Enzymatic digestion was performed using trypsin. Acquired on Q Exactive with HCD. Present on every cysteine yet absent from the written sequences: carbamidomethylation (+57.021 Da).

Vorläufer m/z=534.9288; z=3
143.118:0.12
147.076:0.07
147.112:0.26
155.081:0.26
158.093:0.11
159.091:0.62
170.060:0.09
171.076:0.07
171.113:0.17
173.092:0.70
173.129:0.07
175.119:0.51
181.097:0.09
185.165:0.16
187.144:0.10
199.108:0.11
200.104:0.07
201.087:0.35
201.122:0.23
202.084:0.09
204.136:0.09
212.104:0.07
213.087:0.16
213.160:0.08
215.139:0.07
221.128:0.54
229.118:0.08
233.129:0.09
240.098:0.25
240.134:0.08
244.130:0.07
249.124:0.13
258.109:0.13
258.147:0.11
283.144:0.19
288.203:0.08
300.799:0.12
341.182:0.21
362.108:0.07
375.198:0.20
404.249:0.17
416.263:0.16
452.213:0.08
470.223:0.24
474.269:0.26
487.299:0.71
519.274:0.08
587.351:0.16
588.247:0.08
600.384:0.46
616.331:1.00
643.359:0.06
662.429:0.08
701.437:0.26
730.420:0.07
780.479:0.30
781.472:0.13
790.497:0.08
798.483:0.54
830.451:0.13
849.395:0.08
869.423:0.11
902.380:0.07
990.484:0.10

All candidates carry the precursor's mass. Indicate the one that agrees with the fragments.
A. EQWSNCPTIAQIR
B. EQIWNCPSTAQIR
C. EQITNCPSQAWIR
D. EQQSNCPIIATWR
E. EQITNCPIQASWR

Choose A, EQWSNCPTIAQIR.

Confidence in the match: 0.99
Peak labels: y1 +R 175.12; y2 +I 288.20; y3 +Q 416.26; y4 +A 487.30; y5 +I 600.38; y6 +T 701.44; y7 +P 798.48; b2 +EQ 258.11; y1-NH3 158.09; y7-H2O 780.48; b2-H2O 240.10; immonium W 159.09